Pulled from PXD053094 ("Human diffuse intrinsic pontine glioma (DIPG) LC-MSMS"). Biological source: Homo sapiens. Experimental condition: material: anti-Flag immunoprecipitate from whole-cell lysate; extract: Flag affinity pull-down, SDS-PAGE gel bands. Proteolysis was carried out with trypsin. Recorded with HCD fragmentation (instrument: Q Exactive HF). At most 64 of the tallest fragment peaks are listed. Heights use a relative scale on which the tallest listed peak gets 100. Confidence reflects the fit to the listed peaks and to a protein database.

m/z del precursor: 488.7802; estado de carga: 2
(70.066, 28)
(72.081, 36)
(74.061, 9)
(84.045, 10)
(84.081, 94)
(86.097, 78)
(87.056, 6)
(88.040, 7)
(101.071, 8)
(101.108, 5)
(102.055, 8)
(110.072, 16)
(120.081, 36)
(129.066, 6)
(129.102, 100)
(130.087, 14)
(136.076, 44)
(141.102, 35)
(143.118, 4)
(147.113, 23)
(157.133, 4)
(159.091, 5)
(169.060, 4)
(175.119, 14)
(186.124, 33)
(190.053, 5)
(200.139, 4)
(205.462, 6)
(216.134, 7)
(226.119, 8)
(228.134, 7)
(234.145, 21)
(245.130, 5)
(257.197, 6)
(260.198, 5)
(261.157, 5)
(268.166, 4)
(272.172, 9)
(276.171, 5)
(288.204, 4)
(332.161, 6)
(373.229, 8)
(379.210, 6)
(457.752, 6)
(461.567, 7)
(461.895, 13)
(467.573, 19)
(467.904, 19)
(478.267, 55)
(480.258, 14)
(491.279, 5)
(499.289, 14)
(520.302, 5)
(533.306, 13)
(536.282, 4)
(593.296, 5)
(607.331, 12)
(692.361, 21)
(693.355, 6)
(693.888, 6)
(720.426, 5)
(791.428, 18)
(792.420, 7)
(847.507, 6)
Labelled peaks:
- imm P, 70.066
- imm V, 72.081
- imm K-17, 84.081
- imm D, 88.040
- imm K, 101.108
- imm F, 120.081
- y1-18, 129.102
- y1-17, 130.087
- y1, 147.113
- b1, 186.124
- y2-18, 216.134
- y2, 234.145
- a2, 257.197
- b2-17, 268.166
- internal PFS, 332.161
- y4, 478.267
- precursor-17^2, 480.258
- b4, 499.289
- y5, 593.296
- y6, 692.361
- y7, 791.428
Putative peptide: (cam)-KVVDPFSK
Confidence: favoured, 70%
Could also be: K(cam)VVDPFSK - outside chance, 20%
The fragments leave the site open.
Protein match: Small ribosomal subunit protein eS1 (RPS3A, P61247) | Protein positions: 20-27